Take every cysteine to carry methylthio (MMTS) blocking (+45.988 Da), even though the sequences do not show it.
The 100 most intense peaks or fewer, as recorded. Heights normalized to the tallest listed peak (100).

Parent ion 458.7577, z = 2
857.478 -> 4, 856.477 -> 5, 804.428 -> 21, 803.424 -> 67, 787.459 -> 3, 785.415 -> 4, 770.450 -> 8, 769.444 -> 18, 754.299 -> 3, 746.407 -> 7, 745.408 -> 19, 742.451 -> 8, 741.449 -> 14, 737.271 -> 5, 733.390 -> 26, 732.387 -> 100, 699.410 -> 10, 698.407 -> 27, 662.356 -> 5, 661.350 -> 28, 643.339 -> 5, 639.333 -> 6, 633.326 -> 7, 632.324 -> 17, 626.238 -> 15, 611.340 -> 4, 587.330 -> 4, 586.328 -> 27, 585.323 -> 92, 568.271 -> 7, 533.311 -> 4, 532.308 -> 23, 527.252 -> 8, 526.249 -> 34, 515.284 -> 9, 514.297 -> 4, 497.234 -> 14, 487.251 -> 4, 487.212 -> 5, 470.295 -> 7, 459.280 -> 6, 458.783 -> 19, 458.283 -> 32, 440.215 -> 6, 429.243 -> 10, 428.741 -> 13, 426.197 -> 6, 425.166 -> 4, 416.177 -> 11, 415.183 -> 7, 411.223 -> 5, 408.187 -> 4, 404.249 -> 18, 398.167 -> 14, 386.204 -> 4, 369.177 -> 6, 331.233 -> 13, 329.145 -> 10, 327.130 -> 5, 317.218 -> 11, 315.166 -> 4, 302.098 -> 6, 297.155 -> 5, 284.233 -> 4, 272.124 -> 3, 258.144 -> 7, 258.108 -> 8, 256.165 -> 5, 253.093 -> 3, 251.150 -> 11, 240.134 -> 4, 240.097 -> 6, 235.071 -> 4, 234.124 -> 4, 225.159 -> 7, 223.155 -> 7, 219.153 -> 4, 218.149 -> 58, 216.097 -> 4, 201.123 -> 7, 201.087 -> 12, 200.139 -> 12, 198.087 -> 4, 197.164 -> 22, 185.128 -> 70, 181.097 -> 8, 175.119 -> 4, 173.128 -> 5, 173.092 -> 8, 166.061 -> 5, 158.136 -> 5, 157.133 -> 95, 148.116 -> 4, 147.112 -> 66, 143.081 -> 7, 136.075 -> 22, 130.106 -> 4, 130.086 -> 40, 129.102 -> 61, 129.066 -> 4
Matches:
1. LAAEQSVAK | 99%
Modifications: none
Mass error: -1.9 ppm
Explained intensity: 57%
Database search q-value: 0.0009
Measured neutral mass: 915.501 Da
Residues the ladder does not order: none
Labelled peaks:
* 732.387 = y7
* 157.133 = a2
* 185.128 = b2
* 803.424 = y8
* 147.112 = y1
* 129.102 = y1-H2O
* 218.149 = y2
* 130.086 = y1-NH3
* 661.350 = y6
* 733.390 = y7 M+1
* 532.308 = y5
* 804.428 = y8 M+1
* 404.249 = y4
* 200.139 = y2-H2O
* 201.087 = AE internal
* 317.218 = y3
* 416.177 = AEQS internal
* 329.145 = AEQ internal
* 515.284 = y5-NH3
* 258.108 = EQ internal
* 173.092 = AE-CO internal
* 143.081 = AA internal
* 201.123 = y2-NH3
* 258.144 = y5-NH3^2+
* 240.097 = EQ-H2O internal
* 643.339 = y6-H2O
* 297.155 = QSV-H2O internal
* 662.356 = y6 M+1
* 158.136 = a2 M+1
* 256.165 = b3
* 130.106 = y1-H2O M+1
* 315.166 = QSV internal
* 514.297 = y5-H2O
* 219.153 = y2 M+1
* 148.116 = y1 M+1
* 785.415 = y8-H2O
* 216.097 = QS internal
* 386.204 = QSVA internal
* 198.087 = QS-H2O internal
* 533.311 = y5 M+1
* 272.124 = AAE internal

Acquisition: Biological source: Marchantia polymorpha. Cleavage enzyme: trypsin. MS instrument: Orbitrap Exploris 480 | fragmentation: HCD.